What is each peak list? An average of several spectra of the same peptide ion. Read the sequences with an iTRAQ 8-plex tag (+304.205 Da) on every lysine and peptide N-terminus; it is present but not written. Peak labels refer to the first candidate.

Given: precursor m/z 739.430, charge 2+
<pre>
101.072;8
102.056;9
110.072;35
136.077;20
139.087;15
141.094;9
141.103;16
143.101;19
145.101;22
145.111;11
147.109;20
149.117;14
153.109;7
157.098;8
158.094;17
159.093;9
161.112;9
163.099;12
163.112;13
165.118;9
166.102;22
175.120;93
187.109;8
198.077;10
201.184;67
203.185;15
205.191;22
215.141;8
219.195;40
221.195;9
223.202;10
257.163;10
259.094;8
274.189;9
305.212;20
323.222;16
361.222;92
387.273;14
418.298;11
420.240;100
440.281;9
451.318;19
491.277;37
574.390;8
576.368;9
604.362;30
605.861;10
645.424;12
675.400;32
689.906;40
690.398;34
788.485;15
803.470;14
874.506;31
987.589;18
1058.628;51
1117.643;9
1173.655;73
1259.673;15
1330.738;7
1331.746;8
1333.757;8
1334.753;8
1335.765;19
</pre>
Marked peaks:
175.12 y1
274.19 y2
361.22 y3
803.47 y7
874.51 y8
987.59 y9
1058.63 y10
420.24 b1
491.28 b2
604.36 b3
675.40 b4
788.49 b5
1117.64 b8
158.09 y1-17
257.16 y2-17
576.37 a3
187.11 int SV
215.14 int LT
305.21 intact tag
Proposed peptides: {"DALALTLDSVR": "near certain"}
Molecular formula: C57[13C]7H112N17[15N]O21
Matched intensity: 44%
Cleavages seen: 8 of 10
From protein: Iron-sulfur cluster assembly protein SufD (sufD, P77689)
Location: 75-85
Protein's organism: Escherichia coli

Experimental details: The sample was taken from Escherichia coli. The data were collected using HCD fragmentation.